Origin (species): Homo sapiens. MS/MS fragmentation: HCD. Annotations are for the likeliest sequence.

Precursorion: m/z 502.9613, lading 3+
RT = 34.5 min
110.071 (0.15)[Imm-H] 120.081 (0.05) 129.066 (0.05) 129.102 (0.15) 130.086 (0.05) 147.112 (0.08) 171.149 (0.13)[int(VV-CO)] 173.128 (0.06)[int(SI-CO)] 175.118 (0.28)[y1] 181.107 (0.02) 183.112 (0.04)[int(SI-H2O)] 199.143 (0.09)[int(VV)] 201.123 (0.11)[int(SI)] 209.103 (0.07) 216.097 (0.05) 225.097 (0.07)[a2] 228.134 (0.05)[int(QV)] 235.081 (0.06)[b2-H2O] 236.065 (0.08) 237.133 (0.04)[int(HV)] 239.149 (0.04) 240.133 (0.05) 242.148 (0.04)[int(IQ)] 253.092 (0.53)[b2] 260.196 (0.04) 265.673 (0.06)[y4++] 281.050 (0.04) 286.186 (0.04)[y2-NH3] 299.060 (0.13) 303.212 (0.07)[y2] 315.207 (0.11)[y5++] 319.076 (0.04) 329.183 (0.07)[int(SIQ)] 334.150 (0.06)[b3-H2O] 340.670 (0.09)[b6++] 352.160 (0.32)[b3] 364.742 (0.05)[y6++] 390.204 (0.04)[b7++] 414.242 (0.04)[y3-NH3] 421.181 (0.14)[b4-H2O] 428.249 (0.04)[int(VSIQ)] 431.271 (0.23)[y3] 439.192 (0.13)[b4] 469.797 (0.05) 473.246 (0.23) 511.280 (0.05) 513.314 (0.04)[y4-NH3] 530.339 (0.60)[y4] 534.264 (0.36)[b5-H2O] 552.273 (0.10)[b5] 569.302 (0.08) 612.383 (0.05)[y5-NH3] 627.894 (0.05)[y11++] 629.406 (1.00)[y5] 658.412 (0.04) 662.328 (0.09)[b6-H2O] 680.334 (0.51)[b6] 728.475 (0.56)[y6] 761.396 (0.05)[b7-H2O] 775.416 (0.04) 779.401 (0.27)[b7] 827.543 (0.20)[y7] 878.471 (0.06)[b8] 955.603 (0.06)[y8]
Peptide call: DHVSIQVVVVQKR
Match confidence: high, 99%
Mass error: -3.8 ppm; Bond coverage: 11 of 12; From protein: Alpha-parvin (PARVA, Q9NVD7); Stretches of unproven order: D1-H2